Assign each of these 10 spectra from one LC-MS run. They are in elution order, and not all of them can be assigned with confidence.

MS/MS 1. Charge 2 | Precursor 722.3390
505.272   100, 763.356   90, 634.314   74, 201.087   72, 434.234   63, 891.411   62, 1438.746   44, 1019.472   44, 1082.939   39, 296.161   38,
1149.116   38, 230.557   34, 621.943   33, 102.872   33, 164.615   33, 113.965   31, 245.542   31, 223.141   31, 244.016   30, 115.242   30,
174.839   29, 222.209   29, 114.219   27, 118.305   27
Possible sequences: {"[Gln->pyro-Glu]-QLAEQQEEASTAR": "99%"}
Elemental formula: C58H94N18O25; Matched intensity: 51%; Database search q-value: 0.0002; Protein: Ribosome binding protein 1a (RRBP1, A0A671YV38)
Annotated peaks:
201.09 → AE internal
296.16 → b3
434.23 → y4
505.27 → y5
634.31 → y6
763.36 → y7
891.41 → y8
1019.47 → y9

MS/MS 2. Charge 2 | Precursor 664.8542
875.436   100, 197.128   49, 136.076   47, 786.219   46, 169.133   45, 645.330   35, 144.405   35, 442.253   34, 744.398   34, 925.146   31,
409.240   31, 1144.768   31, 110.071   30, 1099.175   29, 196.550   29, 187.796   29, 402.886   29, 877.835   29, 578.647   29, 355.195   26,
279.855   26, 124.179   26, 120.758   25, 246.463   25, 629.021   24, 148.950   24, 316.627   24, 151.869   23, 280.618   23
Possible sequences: {"VASPVMVSNPATR": "90%"}
Elemental formula: C56H97N17O18S; Matched intensity: 20%; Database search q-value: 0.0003; Protein: Host cell factor 1 (hcfc1a, A0A671W569)
Annotated peaks:
355.20 → b4
645.33 → y6
744.40 → y7
875.44 → y8

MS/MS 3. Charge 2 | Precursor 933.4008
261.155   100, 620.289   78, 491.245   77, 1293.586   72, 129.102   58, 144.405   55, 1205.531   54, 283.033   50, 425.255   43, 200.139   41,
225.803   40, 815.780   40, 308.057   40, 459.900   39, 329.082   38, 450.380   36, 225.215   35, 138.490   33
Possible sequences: {"SDFSHSGQWDVETENK": "90%"}
Elemental formula: C79H112N22O31; Matched intensity: 40%; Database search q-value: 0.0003
Annotated peaks:
129.10 → y1-H2O
261.16 → y2
491.25 → y4
620.29 → y5
1205.53 → y10

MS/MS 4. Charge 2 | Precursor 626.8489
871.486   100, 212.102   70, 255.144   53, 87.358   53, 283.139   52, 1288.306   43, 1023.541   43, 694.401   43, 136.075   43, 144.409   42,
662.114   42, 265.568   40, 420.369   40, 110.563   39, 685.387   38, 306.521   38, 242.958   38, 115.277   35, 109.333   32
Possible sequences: {"GGPAVPLTNADLK": "90%"}
Elemental formula: C55H93N15O18; Matched intensity: 31%; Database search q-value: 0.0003
Annotated peaks:
212.10 → b3
255.14 → a4
283.14 → b4
871.49 → y8

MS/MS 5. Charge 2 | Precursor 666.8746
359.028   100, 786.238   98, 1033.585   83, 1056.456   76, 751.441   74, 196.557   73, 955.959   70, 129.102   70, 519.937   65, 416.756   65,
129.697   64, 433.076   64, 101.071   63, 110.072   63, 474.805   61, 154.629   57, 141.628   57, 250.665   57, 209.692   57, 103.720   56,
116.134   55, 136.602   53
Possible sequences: {"WLGPQPHSAVKL": "60%"}
Annotated peaks:
101.07 → imm. Q
110.07 → imm. H
751.44 → y7
1033.59 → y10

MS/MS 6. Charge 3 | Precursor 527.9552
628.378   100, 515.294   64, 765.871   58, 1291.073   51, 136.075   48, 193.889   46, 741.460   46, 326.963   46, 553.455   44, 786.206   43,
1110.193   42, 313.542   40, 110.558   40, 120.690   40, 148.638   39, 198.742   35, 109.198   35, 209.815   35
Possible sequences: {"IGNYGAQHILSGVPR": "60%"}
Annotated peaks:
136.08 → imm. Y
515.29 → y5
628.38 → y6
741.46 → y7

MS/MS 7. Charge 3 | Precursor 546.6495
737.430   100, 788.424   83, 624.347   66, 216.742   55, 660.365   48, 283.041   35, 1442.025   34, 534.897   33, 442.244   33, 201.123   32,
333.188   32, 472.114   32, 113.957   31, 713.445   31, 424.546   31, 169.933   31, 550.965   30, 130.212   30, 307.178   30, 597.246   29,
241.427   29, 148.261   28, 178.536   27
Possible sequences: {"KPQAAQILQDVLSAR": "90%"}
Elemental formula: C71H124N22O22; Matched intensity: 36%; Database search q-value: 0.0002; Protein: Cysteine--tRNA ligase, cytoplasmic (CARS1, A0A671X7Q2)
Annotated peaks:
333.19 → y3
624.35 → b6
660.37 → y6
737.43 → b7
788.42 → y7

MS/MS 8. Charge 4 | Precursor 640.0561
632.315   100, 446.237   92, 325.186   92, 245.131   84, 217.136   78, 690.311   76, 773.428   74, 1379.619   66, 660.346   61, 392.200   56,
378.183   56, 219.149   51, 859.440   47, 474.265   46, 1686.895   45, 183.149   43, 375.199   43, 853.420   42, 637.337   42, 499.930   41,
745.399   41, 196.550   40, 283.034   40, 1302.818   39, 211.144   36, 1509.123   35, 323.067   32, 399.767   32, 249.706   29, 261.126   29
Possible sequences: {"IMFVFESPLNPGNEEMGHHLMK": "60%"}
Annotated peaks:
217.14 → a2
245.13 → b2
261.13 → y2-NH3
325.19 → PLN internal
378.18 → MFV internal
392.20 → b3
690.31 → y12^2+
853.42 → y7
1379.62 → y12

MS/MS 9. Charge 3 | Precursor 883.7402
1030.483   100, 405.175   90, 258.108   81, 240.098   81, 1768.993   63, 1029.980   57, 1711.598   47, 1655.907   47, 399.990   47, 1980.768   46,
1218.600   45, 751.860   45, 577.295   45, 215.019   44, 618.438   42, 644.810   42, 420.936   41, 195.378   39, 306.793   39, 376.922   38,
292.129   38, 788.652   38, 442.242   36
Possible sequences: {"EQFWPAVC[Carbamidomethyl]EHFGVEALGDDSSIR": "90%"}
Elemental formula: C117H169N31O38S; Matched intensity: 46%; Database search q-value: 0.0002; Protein: NADPH--cytochrome P450 reductase (POR, A0A671WTI9)
Annotated peaks:
240.10 → b2-H2O
258.11 → b2
405.18 → b3
577.30 → y5
751.86 → y14^2+
1029.98 → y19^2+
1030.48 → y19^2+ isotope
1218.60 → y12

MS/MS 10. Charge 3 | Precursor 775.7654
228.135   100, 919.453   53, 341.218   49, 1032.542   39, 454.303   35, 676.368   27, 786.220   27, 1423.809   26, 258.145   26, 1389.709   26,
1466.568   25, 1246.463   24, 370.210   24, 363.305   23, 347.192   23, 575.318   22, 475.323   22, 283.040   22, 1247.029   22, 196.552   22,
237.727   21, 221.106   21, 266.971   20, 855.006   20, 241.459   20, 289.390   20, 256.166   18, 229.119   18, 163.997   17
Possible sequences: {"LNLILGQAIASQAIDQTWLEK": "90%"}
Elemental formula: C105H173N27O32; Matched intensity: 54%; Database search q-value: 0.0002; Protein: NADH-ubiquinone oxidoreductase chain 5 (ND5, A0A060VD83)
Annotated peaks:
228.14 → b2
229.12 → ID internal
256.17 → AIA internal
258.15 → y2-H2O
341.22 → b3
370.21 → LGQA internal
454.30 → b4
575.32 → y4
676.37 → y5
919.45 → y7
1032.54 → y8
1389.71 → y12

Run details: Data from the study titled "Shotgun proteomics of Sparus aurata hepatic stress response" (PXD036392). The sample comes from Sparus aurata. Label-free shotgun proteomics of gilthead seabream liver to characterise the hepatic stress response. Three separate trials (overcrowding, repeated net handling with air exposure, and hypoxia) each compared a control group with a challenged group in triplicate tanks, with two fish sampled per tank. The enzyme used for digestion was trypsin. The instrument was Q Exactive.